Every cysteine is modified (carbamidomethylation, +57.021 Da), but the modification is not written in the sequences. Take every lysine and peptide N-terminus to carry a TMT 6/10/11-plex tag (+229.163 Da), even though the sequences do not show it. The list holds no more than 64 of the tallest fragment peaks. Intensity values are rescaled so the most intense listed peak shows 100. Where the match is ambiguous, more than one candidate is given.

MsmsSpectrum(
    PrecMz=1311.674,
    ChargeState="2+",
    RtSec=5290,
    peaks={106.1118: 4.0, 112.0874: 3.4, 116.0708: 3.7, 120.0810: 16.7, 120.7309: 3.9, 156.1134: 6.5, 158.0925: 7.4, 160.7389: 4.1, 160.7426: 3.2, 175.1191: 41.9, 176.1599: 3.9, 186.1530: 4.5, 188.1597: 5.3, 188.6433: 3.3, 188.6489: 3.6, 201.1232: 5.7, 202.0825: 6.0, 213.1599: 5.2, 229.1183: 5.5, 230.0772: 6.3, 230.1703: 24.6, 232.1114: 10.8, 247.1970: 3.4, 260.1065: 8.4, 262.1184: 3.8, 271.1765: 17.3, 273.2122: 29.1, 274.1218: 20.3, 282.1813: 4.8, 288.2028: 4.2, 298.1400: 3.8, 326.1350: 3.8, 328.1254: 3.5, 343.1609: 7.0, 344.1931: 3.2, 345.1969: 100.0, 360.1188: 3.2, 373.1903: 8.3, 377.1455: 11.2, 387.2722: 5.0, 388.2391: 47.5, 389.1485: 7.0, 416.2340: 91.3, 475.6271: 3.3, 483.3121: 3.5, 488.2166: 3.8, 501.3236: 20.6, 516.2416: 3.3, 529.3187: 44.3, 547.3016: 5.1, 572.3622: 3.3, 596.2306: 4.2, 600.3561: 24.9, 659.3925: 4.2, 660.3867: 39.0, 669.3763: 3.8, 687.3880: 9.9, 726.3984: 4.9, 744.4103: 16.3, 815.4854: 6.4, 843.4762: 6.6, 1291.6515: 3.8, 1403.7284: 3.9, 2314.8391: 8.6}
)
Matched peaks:
b1: 345.1969
b2: 416.2340
a2: 388.2391
b3: 529.3187
y1: 175.1191
y5: 660.3867
b4: 600.3561
cleaved tag: 230.1703
a3: 501.3236
LC internal: 274.1218
y2-NH3: 271.1765
immonium F: 120.0810
b6: 744.4103
FND internal: 377.1455
CV-CO internal: 232.1114
b5: 687.3880
CV internal: 260.1065
LCV internal: 373.1903
y1-NH3: 158.0925
NDL internal: 343.1609
DLC internal: 389.1485
b7: 843.4762
a7: 815.4854
ND internal: 230.0772
SN internal: 202.0825
DL-CO internal: 201.1232
DL internal: 229.1183
VI internal: 213.1599
y4: 547.3016
y3: 387.2722
b6-H2O: 726.3984
y2: 288.2028
a5: 659.3925
y13: 1403.7284
DLCV internal: 488.2166
b5-H2O: 669.3763
FN internal: 262.1184
immonium R-NH3: 112.0874
a4: 572.3622
Peptide: DAIASGVFNDLGSGSNIDLCVIR
ID confidence: very high, 99%
Explained intensity: 84%; Bonds covered: 13 of 22; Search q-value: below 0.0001; From protein: Proteasome subunit beta (Prosbeta2, Q9VUJ1); Organism: Drosophila melanogaster; Order not fixed by the main ion series: F8-D10, L11-D18

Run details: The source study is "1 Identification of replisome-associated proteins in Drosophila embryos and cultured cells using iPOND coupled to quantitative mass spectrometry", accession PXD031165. Sample from Drosophila melanogaster. Sample details: material: whole embryos; time: 3-5 h after egg laying (post-MZT); extract: iPOND streptavidin pull-down of EdU-labelled nascent chromatin; multiplexed conditions: EdU pulse and thymidine chase replicates. The digesting enzyme was trypsin. The technique used to fragment the peptides was HCD.